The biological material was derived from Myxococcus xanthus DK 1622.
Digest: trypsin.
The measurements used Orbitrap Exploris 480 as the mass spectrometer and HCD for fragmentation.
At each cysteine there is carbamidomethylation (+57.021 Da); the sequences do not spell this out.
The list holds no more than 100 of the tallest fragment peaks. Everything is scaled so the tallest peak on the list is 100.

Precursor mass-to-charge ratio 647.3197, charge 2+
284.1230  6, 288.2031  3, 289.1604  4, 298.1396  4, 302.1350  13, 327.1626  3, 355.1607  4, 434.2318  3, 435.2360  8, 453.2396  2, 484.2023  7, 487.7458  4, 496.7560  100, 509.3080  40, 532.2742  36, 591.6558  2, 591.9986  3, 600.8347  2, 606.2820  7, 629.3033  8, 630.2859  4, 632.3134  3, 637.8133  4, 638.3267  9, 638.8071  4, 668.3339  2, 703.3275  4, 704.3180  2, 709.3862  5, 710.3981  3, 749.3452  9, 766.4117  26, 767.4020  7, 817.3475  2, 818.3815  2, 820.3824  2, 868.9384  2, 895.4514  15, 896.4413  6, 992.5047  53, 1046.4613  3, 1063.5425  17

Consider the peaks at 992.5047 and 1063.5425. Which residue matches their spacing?
The peaks are 71.0378 apart, matching alanine (A) with residue mass 71.0371.

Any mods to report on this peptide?
None.

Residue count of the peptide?
It has 13 residues.

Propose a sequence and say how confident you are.
TEAPEGAEPPAPK
Estimated probability: 0.99

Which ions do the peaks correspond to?
284.12 (b3-H2O) | 298.14 (internal EAP) | 302.14 (b3) | 355.16 (internal APEG) | 484.20 (internal PEGAE) | 487.75 (y10-H2O(2+)) | 496.76 (y10(2+)) | 509.31 (y5) | 532.27 (y11(2+)) | 638.81 (p-NH3(2+)) | 709.39 (y7) | 766.41 (y8) | 895.45 (y9) | 992.50 (y10) | 1063.54 (y11)